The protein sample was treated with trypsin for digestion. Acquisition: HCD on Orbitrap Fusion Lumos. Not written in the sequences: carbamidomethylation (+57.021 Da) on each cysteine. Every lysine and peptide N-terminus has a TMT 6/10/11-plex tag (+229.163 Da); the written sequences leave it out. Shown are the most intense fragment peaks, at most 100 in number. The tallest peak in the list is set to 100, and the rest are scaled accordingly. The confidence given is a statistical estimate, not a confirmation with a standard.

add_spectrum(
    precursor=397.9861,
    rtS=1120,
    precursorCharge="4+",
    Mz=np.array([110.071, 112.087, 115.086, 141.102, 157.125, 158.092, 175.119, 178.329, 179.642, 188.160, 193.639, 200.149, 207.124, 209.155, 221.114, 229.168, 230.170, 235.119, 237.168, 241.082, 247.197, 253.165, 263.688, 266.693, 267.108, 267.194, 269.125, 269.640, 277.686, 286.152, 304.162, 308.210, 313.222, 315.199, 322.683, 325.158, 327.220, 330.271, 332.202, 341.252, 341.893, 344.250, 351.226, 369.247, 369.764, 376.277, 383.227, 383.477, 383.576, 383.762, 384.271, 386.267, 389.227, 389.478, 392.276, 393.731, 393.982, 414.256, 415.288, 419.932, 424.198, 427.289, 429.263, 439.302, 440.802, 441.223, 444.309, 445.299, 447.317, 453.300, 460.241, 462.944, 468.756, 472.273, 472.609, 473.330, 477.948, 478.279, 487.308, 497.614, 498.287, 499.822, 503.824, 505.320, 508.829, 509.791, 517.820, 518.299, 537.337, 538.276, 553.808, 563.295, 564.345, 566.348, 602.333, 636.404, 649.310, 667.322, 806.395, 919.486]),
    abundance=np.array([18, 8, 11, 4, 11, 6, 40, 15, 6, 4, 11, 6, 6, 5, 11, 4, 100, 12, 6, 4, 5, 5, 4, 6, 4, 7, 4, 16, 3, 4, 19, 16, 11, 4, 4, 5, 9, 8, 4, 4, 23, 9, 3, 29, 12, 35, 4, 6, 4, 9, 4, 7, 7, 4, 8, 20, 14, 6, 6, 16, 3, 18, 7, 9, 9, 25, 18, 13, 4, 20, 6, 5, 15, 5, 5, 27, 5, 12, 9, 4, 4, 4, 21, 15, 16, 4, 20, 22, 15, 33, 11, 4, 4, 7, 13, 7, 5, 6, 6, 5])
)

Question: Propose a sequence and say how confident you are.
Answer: RPAVIREPHER - high

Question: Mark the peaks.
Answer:
110.071 immonium H
112.087 immonium R-NH3
158.092 y1-NH3
175.119 y1
193.639 b1^2
221.114 y3^2
230.170 whole tag
269.640 y4^2
277.686 b3^2
286.152 y2-H2O
304.162 y2
308.210 b6^3
325.158 y5-H2O^2
327.220 b4^2
351.226 b7^3
383.576 b8^3
383.762 b5^2
386.267 b1
393.731 precursor-NH3^4
393.982 precursor-NH3^4 isotope
424.198 y3-NH3
429.263 b9^3
441.223 y3
453.300 b6-NH3^2
460.241 y7-NH3^2
468.756 y7^2
472.273 b10^3
472.609 b10^3 isotope
517.820 b7-NH3^2
537.337 b3-NH3
538.276 y4
553.808 y9^2
566.348 b8-NH3^2
602.333 y10^2
636.404 b4-NH3
649.310 y5-H2O
667.322 y5
806.395 y6-NH3
919.486 y7-NH3

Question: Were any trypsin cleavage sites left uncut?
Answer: No cut occurred after R6, so the count is 1.

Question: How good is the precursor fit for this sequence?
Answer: Compared with the calculated m/z (397.9863), the error amounts to -0.5 ppm.

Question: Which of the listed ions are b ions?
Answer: b1, b3, b4, b5, b6, b7, b8, b9 and b10.

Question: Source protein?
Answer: Ribosome biogenesis protein BMS1 homolog (BMS1, Q14692), residues 1195 to 1205.